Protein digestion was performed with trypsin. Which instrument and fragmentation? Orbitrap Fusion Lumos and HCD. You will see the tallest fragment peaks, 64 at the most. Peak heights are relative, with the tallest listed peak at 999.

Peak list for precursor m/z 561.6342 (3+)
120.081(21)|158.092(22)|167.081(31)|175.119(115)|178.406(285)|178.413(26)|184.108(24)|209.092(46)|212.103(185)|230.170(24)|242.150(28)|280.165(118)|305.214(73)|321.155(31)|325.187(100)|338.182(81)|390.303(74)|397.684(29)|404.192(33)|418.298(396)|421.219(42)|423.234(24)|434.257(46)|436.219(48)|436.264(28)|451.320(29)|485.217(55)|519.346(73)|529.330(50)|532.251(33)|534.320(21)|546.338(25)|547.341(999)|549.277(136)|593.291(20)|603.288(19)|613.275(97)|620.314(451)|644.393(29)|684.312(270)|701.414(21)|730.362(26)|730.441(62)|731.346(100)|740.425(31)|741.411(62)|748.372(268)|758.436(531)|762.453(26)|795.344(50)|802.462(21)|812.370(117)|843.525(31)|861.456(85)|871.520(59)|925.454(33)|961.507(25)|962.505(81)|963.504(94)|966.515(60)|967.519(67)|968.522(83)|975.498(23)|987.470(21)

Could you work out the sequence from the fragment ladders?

The precursor ion at m/z 561.6342 carries charge 3+, so its neutral mass is 1681.881 Da.

The y ladder begins at 19.018 (water plus a proton) and is read from the C-terminus:
y1 175.119: +156.101 = R
y2 338.182: +163.063 = Y
y3 485.217: +147.035 = M(+15.99)
y4 613.275: +128.058 = Q
y5 684.312: +71.037 = A
y6 812.370: +128.058 = Q
y7 925.454: +113.084 = L/I
Beyond the last y ion, up to the whole peptide (MH+): 757.43 = residues left unassigned

b series, read from the N-terminus, beginning at a proton (1.007):
b1 418.298: +417.291 = L/I with the terminal +304.21
b2 547.341: +129.043 = E
b3 644.393: +97.052 = P
b4 758.436: +114.043 = N
b5 871.520: +113.084 = L/I

So the match is (+304.21)-LEPNLQAQM(+15.99)YR, and its mass works out to 1681.878 Da. Caveat: nothing in these steps tells L from I.

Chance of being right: 99%
Fragment matches: 158.092 [y1-NH3], 175.119 [y1], 184.108 [int(PN-CO)], 212.103 [int(PN)], 242.150 [int(LQ)], 305.214 [tag ion], 321.155 [y2-NH3], 325.187 [int(PNL)], 338.182 [y2], 390.303 [a1], 418.298 [b1], 421.219 [y3-CH4SO], 485.217 [y3], 519.346 [a2], 529.330 [b2-H2O], 547.341 [b2], 549.277 [y4-CH4SO], 613.275 [y4], 620.314 [y5-CH4SO], 644.393 [b3], 684.312 [y5], 730.441 [a4], 740.425 [b4-H2O], 741.411 [b4-NH3], 748.372 [y6-CH4SO], 758.436 [b4], 795.344 [y6-NH3], 812.370 [y6], 843.525 [a5], 861.456 [y7-CH4SO], 871.520 [b5], 925.454 [y7], 975.498 [y8-CH4SO]